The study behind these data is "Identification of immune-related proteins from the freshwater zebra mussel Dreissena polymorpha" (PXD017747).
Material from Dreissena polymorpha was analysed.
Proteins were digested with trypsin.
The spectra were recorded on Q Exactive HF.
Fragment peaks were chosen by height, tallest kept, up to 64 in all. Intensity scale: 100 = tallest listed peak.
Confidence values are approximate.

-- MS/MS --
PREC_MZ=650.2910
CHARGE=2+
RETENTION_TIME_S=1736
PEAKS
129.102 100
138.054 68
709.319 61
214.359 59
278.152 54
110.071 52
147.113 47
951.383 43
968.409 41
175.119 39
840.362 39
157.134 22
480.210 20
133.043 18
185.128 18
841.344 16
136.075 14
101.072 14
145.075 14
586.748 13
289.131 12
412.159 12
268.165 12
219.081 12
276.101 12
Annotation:
y1-H2O: 129.102
y6: 709.319
y2: 278.152
y1: 147.113
y8-NH3: 951.383
y8: 968.409
y7: 840.362
a2: 157.134
y4: 480.210
b2: 185.128
Imm-Q: 101.072
b3-CH4SO: 268.165
internal AM(+15.99): 219.081
internal M(+15.99)Q: 276.101
Ranked matches:
  IAM(+15.99)QMTQSDMK - very high
Modifications: oxidation on M3; Monoisotopic mass: 1298.5669 Da; Protein: Uncharacterized protein (DPMN_032664, A0A9D4M2A8); Species: Dreissena polymorpha; Neutral mass: 1298.567 Da